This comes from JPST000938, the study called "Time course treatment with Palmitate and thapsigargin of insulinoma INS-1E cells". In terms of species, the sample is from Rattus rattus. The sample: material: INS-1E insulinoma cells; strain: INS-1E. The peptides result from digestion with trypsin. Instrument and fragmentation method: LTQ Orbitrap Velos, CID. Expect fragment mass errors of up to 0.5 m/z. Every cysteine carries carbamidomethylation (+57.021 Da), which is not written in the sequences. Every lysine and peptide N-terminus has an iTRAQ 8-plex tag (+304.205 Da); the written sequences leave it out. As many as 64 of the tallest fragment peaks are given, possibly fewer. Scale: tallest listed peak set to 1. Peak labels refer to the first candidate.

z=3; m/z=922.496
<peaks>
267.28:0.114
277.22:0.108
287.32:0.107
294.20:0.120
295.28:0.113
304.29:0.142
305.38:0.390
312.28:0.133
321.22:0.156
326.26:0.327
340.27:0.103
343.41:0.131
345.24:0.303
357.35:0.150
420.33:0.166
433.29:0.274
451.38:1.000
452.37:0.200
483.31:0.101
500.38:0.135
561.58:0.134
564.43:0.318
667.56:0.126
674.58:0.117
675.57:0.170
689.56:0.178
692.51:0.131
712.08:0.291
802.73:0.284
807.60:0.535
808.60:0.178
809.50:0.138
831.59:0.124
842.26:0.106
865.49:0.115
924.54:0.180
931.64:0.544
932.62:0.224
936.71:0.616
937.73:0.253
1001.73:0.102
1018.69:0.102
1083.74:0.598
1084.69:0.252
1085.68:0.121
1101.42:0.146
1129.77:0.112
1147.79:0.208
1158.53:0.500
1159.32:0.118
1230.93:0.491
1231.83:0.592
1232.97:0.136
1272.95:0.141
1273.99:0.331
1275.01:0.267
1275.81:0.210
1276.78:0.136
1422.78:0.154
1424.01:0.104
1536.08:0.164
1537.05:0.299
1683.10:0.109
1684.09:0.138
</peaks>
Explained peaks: 451.38 (y1 +K); 564.43 (y2 +L); 692.51 (y3 +Q); 807.60 (y4 +D); 936.71 (y5 +E); 1083.74 (y6 +F); 1230.93 (y7 +F); 561.58 (b2 +QQ); 689.56 (b3 +Q); 802.73 (b4 +L); 931.64 (b5 +E); 1018.69 (b6 +S); 1147.79 (b7 +E); 1422.78 (b9 +QF); 712.08 (b9(2+)); 1536.08 (b10 +L); 1683.10 (b11 +F); 842.26 (b11(2+)); 1158.53 (b16(2+)); 674.58 (y3-H2O); 675.57 (y3-NH3); 1001.73 (b6-NH3); 1129.77 (b7-H2O); 433.29 (b1 or y1-H2O); 452.37 (y1 13C); 808.60 (y4 13C); 932.62 (b5 13C); 937.73 (y5 13C); 1084.69 (y6 13C); 1684.09 (b11 13C)
Putative IDs:
1) QQQLESEQFLFFEDQLK - 90%
Mods: only the fixed ones; Chemical formula: C112[13C]14H193N29[15N]2O38; Calculated mass: 2764.4533 Da; Matched intensity: 58%; Precursor neutral mass: 2764.466 Da; Residues the ladder does not order: Q1-Q2, Q8-F9